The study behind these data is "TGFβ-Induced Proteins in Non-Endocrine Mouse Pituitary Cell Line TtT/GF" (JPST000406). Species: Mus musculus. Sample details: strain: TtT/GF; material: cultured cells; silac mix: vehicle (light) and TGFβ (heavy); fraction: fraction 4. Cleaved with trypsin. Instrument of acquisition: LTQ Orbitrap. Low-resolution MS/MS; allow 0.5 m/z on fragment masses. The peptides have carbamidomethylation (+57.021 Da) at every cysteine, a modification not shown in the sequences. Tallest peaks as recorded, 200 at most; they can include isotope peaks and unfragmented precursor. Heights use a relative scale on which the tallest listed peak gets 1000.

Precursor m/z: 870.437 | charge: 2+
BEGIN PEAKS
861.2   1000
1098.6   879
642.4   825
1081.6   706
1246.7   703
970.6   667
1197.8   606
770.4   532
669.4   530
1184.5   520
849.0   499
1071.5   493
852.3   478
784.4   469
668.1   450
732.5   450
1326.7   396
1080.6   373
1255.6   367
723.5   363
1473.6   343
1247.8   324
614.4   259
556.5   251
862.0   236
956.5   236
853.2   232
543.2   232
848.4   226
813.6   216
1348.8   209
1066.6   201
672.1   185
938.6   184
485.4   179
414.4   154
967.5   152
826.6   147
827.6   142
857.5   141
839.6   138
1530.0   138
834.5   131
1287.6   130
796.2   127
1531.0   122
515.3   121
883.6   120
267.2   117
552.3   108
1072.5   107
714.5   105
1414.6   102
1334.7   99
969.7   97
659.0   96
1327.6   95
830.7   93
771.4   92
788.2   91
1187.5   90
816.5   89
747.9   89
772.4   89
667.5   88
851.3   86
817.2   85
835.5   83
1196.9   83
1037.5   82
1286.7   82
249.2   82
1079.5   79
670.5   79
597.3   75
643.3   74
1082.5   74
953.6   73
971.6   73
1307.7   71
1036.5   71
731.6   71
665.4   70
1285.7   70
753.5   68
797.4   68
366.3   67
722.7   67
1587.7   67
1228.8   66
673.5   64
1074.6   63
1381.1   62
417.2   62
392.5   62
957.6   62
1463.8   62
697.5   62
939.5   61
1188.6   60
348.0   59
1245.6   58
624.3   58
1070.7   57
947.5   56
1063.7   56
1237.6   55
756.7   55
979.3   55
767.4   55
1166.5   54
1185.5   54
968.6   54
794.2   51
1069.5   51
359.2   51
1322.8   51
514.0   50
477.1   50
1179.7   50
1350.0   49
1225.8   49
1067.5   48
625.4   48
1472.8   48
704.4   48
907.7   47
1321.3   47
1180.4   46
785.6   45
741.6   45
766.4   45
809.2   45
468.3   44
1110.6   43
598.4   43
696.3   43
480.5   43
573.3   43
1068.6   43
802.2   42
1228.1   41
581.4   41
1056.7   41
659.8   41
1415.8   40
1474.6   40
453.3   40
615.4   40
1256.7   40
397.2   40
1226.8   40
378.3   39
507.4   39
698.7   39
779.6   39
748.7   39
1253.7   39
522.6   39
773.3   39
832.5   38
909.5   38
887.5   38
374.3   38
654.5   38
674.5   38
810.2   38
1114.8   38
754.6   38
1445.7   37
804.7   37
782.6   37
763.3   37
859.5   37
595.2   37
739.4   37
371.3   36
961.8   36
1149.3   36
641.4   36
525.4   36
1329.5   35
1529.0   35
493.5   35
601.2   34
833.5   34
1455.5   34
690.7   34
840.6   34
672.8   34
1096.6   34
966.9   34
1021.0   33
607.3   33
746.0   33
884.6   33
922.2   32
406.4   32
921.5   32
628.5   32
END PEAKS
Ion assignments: 267.2: y2 +NK[Label:13C(6)] | 414.4: y3 +F | 485.4: y4 +A | 556.5: y5 +A | 669.4: y6 +I | 784.4: y7 +D | 883.6: y8 +V | 970.6: y9 +S | 1098.6: y10 +Q | 1197.8: y11 +V | 1334.7: y12 +H | 668.1: y12 2+ | 1463.8: y13 +E | 732.5: y13 2+ | 543.2: b4 | 642.4: b5 +V | 770.4: b6 +Q | 857.5: b7 +S | 956.5: b8 +V | 1071.5: b9 +D | 1184.5: b10 +I | 1255.6: b11 +A | 1326.7: b12 +A | 1473.6: b13 +F | 1587.7: b14 +N | 1179.7: y11-H2O | 624.3: b5-H2O | 938.6: b8-H2O | 1237.6: b11-H2O | 515.3: a4 | 614.4: a5 | 249.2: a2 or y2-H2O | 861.2: prec-H2O 2+ | 643.3: b5 iso1 | 670.5: y6 iso1 | 771.4: b6 iso1 | 785.6: y7 iso1 | 884.6: y8 iso1 | 957.6: b8 iso1 | 971.6: y9 iso1 | 1072.5: b9 iso1 | 1185.5: b10 iso1 | 1256.7: b11 iso1 | 1327.6: b12 iso1 | 1474.6: b13 iso1
Proposed peptide: FEEHVQSVDIAAFNK[Label:13C(6)] - 99%
Modified residues: a heavy SILAC label on K15; Monoisotopic mass: 1738.8622 Da; Share of listed intensity explained: 47%; Protein: Elongation factor 1-delta (Eef1d, A0A0R4J1E2); Species: Mus musculus; Neutral mass: 1738.859 Da; Stretches of unproven order: F1-E2